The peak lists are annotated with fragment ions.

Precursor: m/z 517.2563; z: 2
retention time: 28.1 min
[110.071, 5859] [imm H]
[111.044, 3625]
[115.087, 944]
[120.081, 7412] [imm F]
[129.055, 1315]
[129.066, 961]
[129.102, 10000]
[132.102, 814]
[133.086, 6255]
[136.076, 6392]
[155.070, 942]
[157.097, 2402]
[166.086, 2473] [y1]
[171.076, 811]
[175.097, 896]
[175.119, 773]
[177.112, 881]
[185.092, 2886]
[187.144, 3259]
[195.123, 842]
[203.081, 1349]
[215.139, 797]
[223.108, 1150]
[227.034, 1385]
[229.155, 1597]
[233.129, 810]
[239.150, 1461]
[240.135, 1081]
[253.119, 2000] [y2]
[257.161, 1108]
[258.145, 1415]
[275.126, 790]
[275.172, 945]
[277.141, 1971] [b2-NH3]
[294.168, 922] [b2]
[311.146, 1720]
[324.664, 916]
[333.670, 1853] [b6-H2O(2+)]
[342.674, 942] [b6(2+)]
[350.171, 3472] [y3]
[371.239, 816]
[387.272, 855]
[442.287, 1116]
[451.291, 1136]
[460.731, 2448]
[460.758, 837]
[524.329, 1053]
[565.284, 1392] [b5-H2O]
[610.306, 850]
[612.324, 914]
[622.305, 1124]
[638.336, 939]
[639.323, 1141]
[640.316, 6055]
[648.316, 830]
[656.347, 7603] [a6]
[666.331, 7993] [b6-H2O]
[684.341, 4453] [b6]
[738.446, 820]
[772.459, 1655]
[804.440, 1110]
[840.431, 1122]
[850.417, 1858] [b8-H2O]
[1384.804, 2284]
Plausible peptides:
1. HRTTSTPSF 99%
Chemical formula: C44H68N14O15; Error: -0.8 ppm; Explained intensity: 36%; Bond coverage: 4 of 8; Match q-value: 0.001; Protein match: Mucin-4 (MUC4, Q99102); Organism: Homo sapiens; Precursor neutral mass: 1032.498 Da; Residues whose order the peaks leave open: H1-R2, T3-T6

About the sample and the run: Sample origin: Homo sapiens. The sample: material: lung tumor tissue; clinical group: non-small cell lung carcinoma; extract: MHC class I immunoprecipitation (W6/32), eluted peptides. The spectra come from peptides that were not subjected to protease digestion. Mass spectrometer: orbitrap.